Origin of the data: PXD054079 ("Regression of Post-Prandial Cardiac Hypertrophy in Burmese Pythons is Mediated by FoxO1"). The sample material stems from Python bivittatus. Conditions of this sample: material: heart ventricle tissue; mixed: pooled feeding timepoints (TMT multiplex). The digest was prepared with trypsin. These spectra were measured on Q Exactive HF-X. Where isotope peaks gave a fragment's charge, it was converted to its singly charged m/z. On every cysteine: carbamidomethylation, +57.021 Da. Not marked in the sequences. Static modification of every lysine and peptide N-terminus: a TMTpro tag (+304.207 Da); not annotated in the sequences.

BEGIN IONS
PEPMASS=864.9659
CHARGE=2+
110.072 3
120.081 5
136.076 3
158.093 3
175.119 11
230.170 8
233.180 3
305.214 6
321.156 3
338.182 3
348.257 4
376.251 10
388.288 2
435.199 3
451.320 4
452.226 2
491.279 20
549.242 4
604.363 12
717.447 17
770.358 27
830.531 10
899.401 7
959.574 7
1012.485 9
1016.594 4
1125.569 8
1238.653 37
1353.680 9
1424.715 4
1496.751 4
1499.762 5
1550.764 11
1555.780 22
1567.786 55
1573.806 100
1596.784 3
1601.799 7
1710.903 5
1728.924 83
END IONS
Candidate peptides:
1. ADLLLEGFNNYR - firm
Mods: only the fixed ones
Intensity explained: 56%
Cleavages seen: 10 of 11
Order not shown by the fragments: F8-N9
Matched peaks: y1 = 175.119 | y2 = 338.182 | y3 = 452.226 | y6 = 770.358 | y7 = 899.401 | y8 = 1012.485 | y9 = 1125.569 | y10 = 1238.653 | y11 = 1353.680 | b1 = 376.251 | b2 = 491.279 | b3 = 604.363 | b4 = 717.447 | b5 = 830.531 | b6 = 959.574 | b7 = 1016.594 | y1-17 = 158.093 | y2-17 = 321.156 | y3-17 = 435.199 | y4-17 = 549.242 | a1 = 348.257 | prec = 1728.924 | imm. F = 120.081 | imm. Y = 136.076 | whole tag = 305.214